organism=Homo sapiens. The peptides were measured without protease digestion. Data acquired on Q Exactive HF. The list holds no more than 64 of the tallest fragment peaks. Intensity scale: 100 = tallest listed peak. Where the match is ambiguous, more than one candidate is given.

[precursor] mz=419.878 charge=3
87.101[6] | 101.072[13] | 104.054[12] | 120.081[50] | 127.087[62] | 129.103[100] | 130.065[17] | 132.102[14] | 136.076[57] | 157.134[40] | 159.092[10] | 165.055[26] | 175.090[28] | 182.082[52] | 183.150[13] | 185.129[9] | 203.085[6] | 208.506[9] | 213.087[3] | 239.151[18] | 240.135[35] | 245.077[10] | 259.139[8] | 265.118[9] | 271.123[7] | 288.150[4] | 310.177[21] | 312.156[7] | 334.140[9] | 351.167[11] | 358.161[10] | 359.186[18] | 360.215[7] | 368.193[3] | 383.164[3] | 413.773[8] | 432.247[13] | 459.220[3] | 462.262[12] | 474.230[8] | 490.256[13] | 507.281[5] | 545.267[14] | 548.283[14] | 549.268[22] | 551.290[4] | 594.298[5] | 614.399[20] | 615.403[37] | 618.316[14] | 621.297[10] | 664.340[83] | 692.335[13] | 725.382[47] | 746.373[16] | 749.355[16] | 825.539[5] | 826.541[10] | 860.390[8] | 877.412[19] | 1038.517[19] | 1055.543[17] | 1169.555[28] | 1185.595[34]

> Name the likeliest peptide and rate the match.
AMRWFQQKY
Certainty: 99%

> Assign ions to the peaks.
imm(Q) at 101.072, imm(M) at 104.054, imm(F) at 120.081, imm(Y) at 136.076, imm(W) at 159.092, a2 at 175.090, y1 at 182.082, b2 at 203.085, y2 at 310.177, b3 at 359.186, int. MRW at 474.230, int. RWF at 490.256, b4 at 545.267, y4-18 at 548.283, y4-17 at 549.268, int. RWFQ at 618.316, int. MRWF at 621.297, a5 at 664.340, b5 at 692.335, y7-17 at 1038.517, y7 at 1055.543, y8-17 at 1169.555

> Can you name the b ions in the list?
b2, b3, b4 and b5.

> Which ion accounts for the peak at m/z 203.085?
m/z: 203.085 | Ion: b2 | Description: the first 2 residues (AM), charge 1+

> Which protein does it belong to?
Large ribosomal subunit protein uL5 (RPL11, P62913), residues 162 to 170.